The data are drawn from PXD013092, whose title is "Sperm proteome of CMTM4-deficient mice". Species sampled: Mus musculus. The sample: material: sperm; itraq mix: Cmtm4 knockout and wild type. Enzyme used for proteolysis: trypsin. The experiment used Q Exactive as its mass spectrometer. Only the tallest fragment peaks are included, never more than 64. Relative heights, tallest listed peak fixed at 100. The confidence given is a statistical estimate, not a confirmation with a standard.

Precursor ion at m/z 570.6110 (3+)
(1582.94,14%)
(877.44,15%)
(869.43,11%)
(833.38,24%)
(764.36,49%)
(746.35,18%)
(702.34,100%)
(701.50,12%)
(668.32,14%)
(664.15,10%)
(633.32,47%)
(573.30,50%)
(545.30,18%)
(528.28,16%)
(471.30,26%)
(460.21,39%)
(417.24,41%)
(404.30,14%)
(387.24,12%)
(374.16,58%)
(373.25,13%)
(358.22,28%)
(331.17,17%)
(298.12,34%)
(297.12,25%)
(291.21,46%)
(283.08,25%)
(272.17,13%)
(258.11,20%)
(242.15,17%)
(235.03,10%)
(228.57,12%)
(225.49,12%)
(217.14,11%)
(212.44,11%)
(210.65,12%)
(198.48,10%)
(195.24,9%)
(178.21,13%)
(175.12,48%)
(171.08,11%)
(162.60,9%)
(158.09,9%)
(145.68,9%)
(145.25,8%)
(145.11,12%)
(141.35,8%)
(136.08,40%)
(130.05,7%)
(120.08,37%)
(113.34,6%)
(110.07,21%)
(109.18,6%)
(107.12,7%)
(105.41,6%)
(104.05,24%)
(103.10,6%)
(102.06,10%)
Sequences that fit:
  [iTRAQ4plex]-ADEIEMIMTDLER 99%
Mods: an iTRAQ 4-plex tag on the N-terminus | Formula: C68[13C]3H120N17[15N]O26S2 | Calculated monoisotopic mass: 1708.8134 Da | Precursor mass error: -1.3 ppm | Explained intensity: 43% | Bond coverage: 9 of 12
Labelled peaks:
(1582.94,14%) [?]
(877.44,15%) [y7]
(869.43,11%) [?]
(833.38,24%) [b6]
(764.36,49%) [y6]
(746.35,18%) [y6-H2O]
(702.34,100%) [b5]
(701.50,12%) [?]
(668.32,14%) [?]
(664.15,10%) [?]
(633.32,47%) [y5]
(573.30,50%) [b4]
(545.30,18%) [a4]
(528.28,16%) [?]
(471.30,26%) [?]
(460.21,39%) [b3]
(417.24,41%) [y3]
(404.30,14%) [?]
(387.24,12%) [?]
(374.16,58%) [?]
(373.25,13%) [?]
(358.22,28%) [?]
(331.17,17%) [b2]
(298.12,34%) [?]
(297.12,25%) [?]
(291.21,46%) [?]
(283.08,25%) [?]
(272.17,13%) [?]
(258.11,20%) [?]
(242.15,17%) [?]
(235.03,10%) [?]
(228.57,12%) [?]
(225.49,12%) [?]
(217.14,11%) [?]
(212.44,11%) [?]
(210.65,12%) [?]
(198.48,10%) [?]
(195.24,9%) [?]
(178.21,13%) [?]
(175.12,48%) [y1]
(171.08,11%) [?]
(162.60,9%) [?]
(158.09,9%) [y1-NH3]
(145.68,9%) [?]
(145.25,8%) [?]
(145.11,12%) [intact tag]
(141.35,8%) [?]
(136.08,40%) [?]
(130.05,7%) [?]
(120.08,37%) [?]
(113.34,6%) [?]
(110.07,21%) [?]
(109.18,6%) [?]
(107.12,7%) [?]
(105.41,6%) [?]
(104.05,24%) [immonium M]
(103.10,6%) [?]
(102.06,10%) [immonium E]